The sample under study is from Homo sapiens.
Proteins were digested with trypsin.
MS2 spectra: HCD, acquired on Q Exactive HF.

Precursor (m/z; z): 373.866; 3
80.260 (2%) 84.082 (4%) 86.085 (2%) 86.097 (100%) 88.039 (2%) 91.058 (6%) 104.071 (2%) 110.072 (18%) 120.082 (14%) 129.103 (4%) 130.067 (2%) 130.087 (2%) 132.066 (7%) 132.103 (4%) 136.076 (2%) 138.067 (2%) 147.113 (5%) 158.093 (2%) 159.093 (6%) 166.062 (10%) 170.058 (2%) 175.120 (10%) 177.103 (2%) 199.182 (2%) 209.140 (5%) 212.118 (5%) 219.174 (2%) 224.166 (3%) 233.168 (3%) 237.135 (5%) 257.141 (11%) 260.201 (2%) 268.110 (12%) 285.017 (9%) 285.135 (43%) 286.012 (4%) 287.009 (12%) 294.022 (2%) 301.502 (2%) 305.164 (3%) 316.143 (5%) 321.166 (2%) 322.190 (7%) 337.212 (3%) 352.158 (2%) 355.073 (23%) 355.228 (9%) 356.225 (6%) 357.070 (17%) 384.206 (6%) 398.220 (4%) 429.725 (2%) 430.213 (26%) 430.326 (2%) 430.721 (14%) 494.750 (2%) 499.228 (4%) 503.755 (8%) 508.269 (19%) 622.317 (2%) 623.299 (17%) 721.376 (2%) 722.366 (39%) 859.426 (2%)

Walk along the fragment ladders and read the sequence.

A neutral mass of 1118.576 Da follows from the precursor at m/z 373.866 with charge 3+.

The y series is read from the C-terminus and starts from water plus a proton (19.018):
y1 175.120: +156.102 = R
y2 322.190: +147.070 = F
y3 508.269: +186.079 = W
y4 623.299: +115.030 = a gap consistent with D
y5 722.366: +99.067 = V
y6 859.426: +137.060 = H
Last y ion to MH+: 260.16 = possibly F + L/I

From these steps alone: [gap 260.16]HV[gap 115.030]WFR.

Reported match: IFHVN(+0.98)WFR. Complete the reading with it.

Gap 260.16 -> IF (260.152)
Gap 115.030 -> N(+0.98) (115.027)
Total: 1118.566 Da calculated, 1118.576 Da from the precursor.

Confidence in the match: very strong
Peak labels:
imm L/I	86.097
imm H	110.072
imm F	120.082
y1-NH3	158.093
imm W	159.093
y1	175.120
internal HV-CO	209.140
a2	233.168
internal HV	237.135
internal FH-CO	257.141
internal FH	285.135
y2-NH3	305.164
y2	322.190
internal FHV	384.206
b3	398.220
y6^2	430.213
y7^2	503.755
y3	508.269
y4	623.299
y5	722.366
y6	859.426